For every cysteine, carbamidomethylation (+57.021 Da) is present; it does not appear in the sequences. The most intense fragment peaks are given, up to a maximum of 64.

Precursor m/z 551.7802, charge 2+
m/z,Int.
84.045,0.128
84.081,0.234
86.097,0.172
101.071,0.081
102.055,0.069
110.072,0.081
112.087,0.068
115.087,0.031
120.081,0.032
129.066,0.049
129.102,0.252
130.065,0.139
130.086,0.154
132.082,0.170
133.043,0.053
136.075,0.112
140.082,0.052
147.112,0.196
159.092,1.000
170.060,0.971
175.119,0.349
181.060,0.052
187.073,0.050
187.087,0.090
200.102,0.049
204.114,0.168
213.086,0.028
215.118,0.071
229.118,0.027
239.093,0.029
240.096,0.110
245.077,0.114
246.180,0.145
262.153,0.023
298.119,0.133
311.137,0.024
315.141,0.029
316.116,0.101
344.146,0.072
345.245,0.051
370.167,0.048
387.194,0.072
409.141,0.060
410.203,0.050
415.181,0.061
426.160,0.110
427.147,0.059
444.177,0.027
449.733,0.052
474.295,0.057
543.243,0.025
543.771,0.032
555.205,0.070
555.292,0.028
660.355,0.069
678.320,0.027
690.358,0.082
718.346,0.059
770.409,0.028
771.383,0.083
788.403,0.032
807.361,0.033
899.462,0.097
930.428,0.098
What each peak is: Imm-E-H2O = 84.045, Imm-K-NH3 = 84.081, Imm-Q = 101.071, Imm-E = 102.055, y1-H2O = 129.102, y1-NH3 = 130.086, y1 = 147.112, Imm-W = 159.092, y2 = 246.180, b2-NH3 = 298.119, b2 = 315.141, y3 = 345.245, ADEV internal = 415.181, y8-H2O^2 = 449.733, y4 = 474.295, y6 = 660.355, y7-H2O = 770.409, y7-NH3 = 771.383, y7 = 788.403, y8-NH3 = 899.462
Candidates, best first: {"WQQADEVVK": 0.99}
Modifications: none
Theoretical neutral mass: 1101.5455 Da
Precursor mass error: +0.3 ppm
Intensity explained: 41%
Cleavages seen: 6 of 8
Order not shown by the fragments: W1-Q2, A4-D5

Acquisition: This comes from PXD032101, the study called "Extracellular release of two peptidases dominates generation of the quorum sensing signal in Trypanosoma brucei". The analysed material came from Trypanosoma brucei. Experimental condition: material: culture supernatant (released proteins); medium: Creek's Minimal Medium without serum; time: stumpy form; extract: acetone-precipitated protein, in-gel trypsin digest. The protein sample was treated with trypsin for digestion. Tandem mass spectra were obtained on Q Exactive.